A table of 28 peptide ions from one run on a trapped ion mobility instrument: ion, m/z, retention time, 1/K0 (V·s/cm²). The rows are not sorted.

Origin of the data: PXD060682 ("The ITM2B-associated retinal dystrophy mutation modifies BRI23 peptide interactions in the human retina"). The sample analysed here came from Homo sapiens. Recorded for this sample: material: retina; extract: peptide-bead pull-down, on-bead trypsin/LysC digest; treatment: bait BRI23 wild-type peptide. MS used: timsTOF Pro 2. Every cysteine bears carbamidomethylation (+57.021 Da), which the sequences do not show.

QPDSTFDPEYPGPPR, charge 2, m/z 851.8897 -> 1/K0 1.073, RT 23.4 min
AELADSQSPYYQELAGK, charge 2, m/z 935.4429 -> 1/K0 1.144, RT 26.5 min
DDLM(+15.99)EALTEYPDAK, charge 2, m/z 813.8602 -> 1/K0 1.055, RT 36.9 min
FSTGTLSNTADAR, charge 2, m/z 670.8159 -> 1/K0 0.962, RT 15.4 min
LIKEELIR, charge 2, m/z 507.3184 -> 1/K0 0.882, RT 16.7 min
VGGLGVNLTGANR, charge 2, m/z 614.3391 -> 1/K0 0.925, RT 23.3 min
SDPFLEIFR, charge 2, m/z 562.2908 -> 1/K0 0.880, RT 41.3 min
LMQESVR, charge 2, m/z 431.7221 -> 1/K0 0.788, RT 9.1 min
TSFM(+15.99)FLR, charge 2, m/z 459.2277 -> 1/K0 0.802, RT 33.5 min
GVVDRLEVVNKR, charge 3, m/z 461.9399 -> 1/K0 0.768, RT 16.5 min
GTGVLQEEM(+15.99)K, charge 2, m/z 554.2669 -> 1/K0 0.884, RT 15.9 min
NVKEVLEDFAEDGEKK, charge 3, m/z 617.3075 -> 1/K0 0.918, RT 30.8 min
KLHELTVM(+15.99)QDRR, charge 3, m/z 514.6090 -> 1/K0 0.792, RT 7.8 min
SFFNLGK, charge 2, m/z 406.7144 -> 1/K0 0.757, RT 29.0 min
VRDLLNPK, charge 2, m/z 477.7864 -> 1/K0 0.850, RT 12.4 min
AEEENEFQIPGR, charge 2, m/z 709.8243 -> 1/K0 0.969, RT 22.8 min
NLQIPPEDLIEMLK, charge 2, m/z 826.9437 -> 1/K0 1.115, RT 42.3 min
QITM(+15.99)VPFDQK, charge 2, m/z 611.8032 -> 1/K0 0.929, RT 20.4 min
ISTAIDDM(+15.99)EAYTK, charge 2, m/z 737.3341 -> 1/K0 1.024, RT 27.9 min
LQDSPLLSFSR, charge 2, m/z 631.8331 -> 1/K0 0.924, RT 32.6 min
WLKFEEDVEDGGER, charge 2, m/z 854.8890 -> 1/K0 1.118, RT 26.4 min
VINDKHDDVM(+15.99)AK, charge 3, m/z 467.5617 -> 1/K0 0.757, RT 7.0 min
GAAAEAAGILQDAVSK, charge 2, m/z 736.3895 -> 1/K0 1.024, RT 33.6 min
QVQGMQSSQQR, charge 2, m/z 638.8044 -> 1/K0 0.910, RT 6.1 min
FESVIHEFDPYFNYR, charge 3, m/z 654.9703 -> 1/K0 0.903, RT 37.4 min
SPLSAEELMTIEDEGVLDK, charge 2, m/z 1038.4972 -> 1/K0 1.210, RT 39.1 min
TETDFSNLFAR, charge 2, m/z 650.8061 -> 1/K0 0.946, RT 33.5 min
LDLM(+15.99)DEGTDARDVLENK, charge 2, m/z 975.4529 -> 1/K0 1.179, RT 31.2 min